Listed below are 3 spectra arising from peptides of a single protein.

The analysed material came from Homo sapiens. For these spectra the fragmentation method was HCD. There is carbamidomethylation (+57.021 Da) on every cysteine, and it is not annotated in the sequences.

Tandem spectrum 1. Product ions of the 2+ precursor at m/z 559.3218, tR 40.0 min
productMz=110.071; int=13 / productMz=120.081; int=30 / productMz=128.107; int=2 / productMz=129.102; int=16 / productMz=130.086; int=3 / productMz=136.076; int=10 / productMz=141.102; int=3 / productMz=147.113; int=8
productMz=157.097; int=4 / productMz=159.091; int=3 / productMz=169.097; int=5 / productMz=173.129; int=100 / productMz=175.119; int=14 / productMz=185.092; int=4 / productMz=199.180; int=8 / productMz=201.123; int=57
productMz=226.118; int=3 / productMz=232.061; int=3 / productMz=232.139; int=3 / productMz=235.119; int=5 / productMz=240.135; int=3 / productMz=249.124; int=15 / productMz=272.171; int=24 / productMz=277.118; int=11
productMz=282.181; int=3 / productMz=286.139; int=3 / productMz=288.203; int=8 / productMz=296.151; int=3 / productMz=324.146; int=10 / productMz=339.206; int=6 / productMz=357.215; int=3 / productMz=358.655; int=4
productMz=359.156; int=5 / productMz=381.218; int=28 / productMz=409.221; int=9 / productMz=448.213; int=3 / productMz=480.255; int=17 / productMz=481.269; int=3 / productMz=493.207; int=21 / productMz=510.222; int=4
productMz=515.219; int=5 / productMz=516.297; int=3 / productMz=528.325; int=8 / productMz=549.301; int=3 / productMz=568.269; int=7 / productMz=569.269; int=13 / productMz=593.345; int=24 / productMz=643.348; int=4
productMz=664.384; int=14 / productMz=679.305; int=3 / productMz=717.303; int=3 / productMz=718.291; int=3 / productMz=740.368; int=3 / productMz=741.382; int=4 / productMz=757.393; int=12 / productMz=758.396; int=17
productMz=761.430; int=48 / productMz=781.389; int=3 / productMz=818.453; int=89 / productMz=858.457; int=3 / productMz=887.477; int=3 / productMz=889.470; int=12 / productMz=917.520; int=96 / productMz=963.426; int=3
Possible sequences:
1. TVVGPALAAYR - very strong
Interpreted peaks: [(129.102, "int(VG-CO)"), (136.076, "imm(Y)"), (141.102, "int(PA-CO)"), (157.097, "int(VG)"), (169.097, "int(PA)"), (173.129, "a2"), (175.119, "y1"), (201.123, "b2"), (226.118, "int(GPA)"), (282.181, "b3-H2O"), (339.206, "b4-H2O"), (357.215, "b4"), (381.218, "y7++"), (409.221, "y3"), (480.255, "y4"), (593.345, "y5"), (664.384, "y6"), (761.430, "y7"), (818.453, "y8"), (917.520, "y9")]

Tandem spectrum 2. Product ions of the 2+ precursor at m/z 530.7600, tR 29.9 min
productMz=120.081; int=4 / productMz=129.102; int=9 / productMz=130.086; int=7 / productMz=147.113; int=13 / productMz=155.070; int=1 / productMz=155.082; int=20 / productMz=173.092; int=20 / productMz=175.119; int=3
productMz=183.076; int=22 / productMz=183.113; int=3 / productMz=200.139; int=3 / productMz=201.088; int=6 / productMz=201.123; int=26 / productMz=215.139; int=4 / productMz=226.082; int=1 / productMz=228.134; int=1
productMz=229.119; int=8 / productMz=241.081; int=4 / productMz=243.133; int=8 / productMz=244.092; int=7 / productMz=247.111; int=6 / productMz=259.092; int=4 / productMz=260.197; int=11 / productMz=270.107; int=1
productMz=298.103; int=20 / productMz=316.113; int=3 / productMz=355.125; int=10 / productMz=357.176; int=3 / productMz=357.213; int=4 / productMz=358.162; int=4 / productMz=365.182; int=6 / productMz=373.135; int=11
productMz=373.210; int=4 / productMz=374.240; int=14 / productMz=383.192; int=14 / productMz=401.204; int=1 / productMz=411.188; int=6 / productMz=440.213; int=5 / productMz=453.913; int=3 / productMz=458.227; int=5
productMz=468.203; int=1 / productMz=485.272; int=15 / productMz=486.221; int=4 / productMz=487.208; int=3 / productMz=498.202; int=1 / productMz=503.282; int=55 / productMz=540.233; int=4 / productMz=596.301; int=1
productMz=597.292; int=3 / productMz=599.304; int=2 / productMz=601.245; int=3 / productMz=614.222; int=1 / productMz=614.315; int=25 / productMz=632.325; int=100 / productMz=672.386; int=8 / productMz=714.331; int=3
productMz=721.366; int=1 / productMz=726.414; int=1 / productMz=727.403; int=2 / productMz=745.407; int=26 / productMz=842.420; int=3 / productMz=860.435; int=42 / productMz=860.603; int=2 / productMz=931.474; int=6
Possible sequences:
1. EADLEENIK - very strong
Interpreted peaks: [(129.102, "y1-H2O"), (130.086, "y1-NH3"), (147.113, "y1"), (173.092, "a2"), (183.076, "b2-H2O"), (200.139, "int(NI-CO)"), (201.088, "b2"), (201.123, "int(DL-CO)"), (215.139, "int(LE-CO)"), (226.082, "int(EN-H2O)"), (228.134, "int(NI)"), (229.119, "int(DL)"), (241.081, "int(EE-H2O)"), (243.133, "int(LE)"), (244.092, "int(EN)"), (259.092, "int(EE)"), (260.197, "y2"), (298.103, "b3-H2O"), (316.113, "b3"), (355.125, "int(EEN-H2O)"), (357.176, "int(ENI)"), (357.213, "y3-NH3"), (358.162, "int(DLE)"), (373.135, "int(EEN)"), (373.210, "y6++"), (374.240, "y3"), (411.188, "b4-H2O"), (485.272, "y4-H2O"), (486.221, "int(LEEN)"), (503.282, "y4"), (540.233, "b5-H2O"), (614.315, "y5-H2O"), (632.325, "y5"), (727.403, "y6-H2O"), (745.407, "y6"), (842.420, "y7-H2O"), (860.435, "y7"), (931.474, "y8")]

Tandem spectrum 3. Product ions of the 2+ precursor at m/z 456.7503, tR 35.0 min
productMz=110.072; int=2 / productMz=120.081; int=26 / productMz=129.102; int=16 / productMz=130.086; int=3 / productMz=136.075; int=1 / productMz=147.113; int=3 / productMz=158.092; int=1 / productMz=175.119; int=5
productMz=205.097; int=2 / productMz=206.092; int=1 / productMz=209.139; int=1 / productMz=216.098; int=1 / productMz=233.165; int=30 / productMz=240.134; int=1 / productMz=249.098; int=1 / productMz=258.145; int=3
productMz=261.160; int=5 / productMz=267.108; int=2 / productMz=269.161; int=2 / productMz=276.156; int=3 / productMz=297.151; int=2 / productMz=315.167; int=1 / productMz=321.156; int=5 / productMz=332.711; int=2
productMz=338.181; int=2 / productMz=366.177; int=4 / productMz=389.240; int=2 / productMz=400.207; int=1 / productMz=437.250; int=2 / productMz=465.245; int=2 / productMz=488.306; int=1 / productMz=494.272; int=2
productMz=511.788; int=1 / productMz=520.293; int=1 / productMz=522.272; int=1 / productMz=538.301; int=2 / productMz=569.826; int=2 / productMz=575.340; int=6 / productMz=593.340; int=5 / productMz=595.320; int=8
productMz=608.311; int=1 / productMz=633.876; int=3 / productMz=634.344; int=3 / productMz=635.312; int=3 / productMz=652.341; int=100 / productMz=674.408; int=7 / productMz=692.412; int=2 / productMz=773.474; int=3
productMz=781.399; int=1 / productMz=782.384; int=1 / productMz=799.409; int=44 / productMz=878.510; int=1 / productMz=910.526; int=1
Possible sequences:
1. IFGGTVYR - very strong
Interpreted peaks: [(120.081, "imm(F)"), (136.075, "imm(Y)"), (158.092, "y1-NH3"), (175.119, "y1"), (205.097, "int(FG)"), (216.098, "int(GGT)"), (233.165, "a2"), (240.134, "int(GTV-H2O)"), (258.145, "int(GTV)"), (261.160, "b2"), (315.167, "int(GGTV)"), (321.156, "y2-NH3"), (338.181, "y2"), (400.207, "y7++"), (437.250, "y3"), (520.293, "y4-H2O"), (538.301, "y4"), (595.320, "y5"), (635.312, "y6-NH3"), (652.341, "y6"), (781.399, "y7-H2O"), (782.384, "y7-NH3"), (799.409, "y7")]

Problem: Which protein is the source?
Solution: CCN family member 2 (CCN2, P29279).

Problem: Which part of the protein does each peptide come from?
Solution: IFGGTVYR (104-111), TVVGPALAAYR (173-183), EADLEENIK (243-251).

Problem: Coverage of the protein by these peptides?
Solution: They account for 28 of the protein's 349 residues (8%).